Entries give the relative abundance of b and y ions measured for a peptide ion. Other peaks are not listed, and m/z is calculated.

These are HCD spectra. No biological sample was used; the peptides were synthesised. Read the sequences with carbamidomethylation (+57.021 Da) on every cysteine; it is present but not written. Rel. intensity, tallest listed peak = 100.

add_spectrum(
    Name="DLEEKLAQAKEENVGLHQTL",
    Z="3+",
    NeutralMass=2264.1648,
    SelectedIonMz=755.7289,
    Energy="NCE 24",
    peak_mz=np.array([229.118, 668.373, 952.989, 498.267, 769.402, 799.420, 358.161, 361.208, 692.851, 825.944, 881.484, 889.992, 954.513, 1010.527, 1019.034, 233.150, 487.203, 628.330, 728.383, 767.441, 884.460, 927.478, 998.515, 1139.569, 132.102, 634.336, 749.873, 1017.019]),
    abundance=np.array([100, 83, 83, 67, 67, 67, 50, 50, 50, 50, 50, 50, 50, 50, 50, 33, 33, 33, 33, 33, 33, 33, 33, 33, 17, 17, 17, 17]),
    assignment=["b2", "y6", "b17^2+", "y4", "y14^2+", "b7", "b3", "y3", "b12^2+", "y15^2+", "y8", "y16^2+", "y17^2+", "y9", "y18^2+", "y2", "b4", "b11^2+", "b6", "y7", "b16^2+", "b8", "b9", "y10", "y1", "y11^2+", "b13^2+", "b18^2+"]
)

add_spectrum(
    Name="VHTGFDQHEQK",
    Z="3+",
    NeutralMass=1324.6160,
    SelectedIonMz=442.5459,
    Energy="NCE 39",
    peak_mz=np.array([237.135, 147.113, 541.273, 275.171, 784.358, 785.358, 271.140, 404.214, 542.272, 338.182, 392.683, 466.217, 494.728, 931.427, 988.448]),
    abundance=np.array([100, 21, 21, 15, 13, 10, 7, 7, 7, 6, 4, 4, 4, 4, 3]),
    assignment=["b2", "y1", "y4", "y2", "y6", "b7", "y4^2+", "y3", "b5", "b3", "y6^2+", "y7^2+", "y8^2+", "y7", "y8"]
)

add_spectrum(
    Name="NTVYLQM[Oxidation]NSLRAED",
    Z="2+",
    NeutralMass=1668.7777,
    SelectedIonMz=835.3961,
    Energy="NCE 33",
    peak_mz=np.array([216.098, 315.166, 1079.479, 1355.626, 1192.563, 951.420, 490.226, 804.385, 478.230, 603.310, 690.342, 1454.694, 678.317, 134.045]),
    abundance=np.array([100, 81, 53, 51, 49, 35, 31, 31, 23, 18, 16, 10, 5, 3]),
    assignment=["b2", "b3", "y9", "y11", "y10", "y8", "y4", "y7", "b4", "y5", "y6", "y12", "y11^2+", "y1"]
)